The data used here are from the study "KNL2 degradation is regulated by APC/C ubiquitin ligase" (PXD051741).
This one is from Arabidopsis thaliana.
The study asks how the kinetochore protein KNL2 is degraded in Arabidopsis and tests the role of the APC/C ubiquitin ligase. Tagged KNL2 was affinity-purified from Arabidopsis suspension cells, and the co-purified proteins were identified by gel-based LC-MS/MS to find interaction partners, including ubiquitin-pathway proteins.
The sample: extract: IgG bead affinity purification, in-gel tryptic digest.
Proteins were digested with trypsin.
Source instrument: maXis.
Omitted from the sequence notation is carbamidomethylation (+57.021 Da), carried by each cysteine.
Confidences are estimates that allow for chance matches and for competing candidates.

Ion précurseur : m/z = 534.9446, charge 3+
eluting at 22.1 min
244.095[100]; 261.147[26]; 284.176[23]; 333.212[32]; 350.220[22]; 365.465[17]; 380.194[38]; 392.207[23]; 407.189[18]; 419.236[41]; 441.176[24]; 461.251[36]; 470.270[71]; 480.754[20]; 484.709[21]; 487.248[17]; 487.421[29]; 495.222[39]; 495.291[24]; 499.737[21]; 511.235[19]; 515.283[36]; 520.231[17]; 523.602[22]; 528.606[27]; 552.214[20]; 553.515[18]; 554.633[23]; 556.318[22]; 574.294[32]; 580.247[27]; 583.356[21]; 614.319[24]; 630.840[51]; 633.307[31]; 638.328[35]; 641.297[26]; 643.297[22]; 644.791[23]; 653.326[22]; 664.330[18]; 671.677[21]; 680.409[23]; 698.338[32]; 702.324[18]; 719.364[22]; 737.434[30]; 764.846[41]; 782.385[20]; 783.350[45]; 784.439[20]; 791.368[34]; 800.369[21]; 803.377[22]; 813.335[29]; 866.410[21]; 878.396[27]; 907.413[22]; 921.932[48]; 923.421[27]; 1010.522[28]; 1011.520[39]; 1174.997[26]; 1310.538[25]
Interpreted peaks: y3 333.21; y4 470.27; y5 583.36; y6 680.41; y7 737.43; y10 1010.52; y11^2 574.29; y12^2 630.84; b2 244.10; b8 866.41; b9 923.42; internal VLH 350.22
Sequence: DQVLHSGEGPIHSVK 99%
Modified residues: none
Monoisotopic mass: 1601.8162 Da
Precursor mass error: -2.6 ppm
Intensity explained: 25%
Bond coverage: 9 of 14
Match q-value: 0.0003
Precursor neutral mass: 1601.812 Da
Order not shown by the fragments: D1-Q2, S6-E8, S13-K15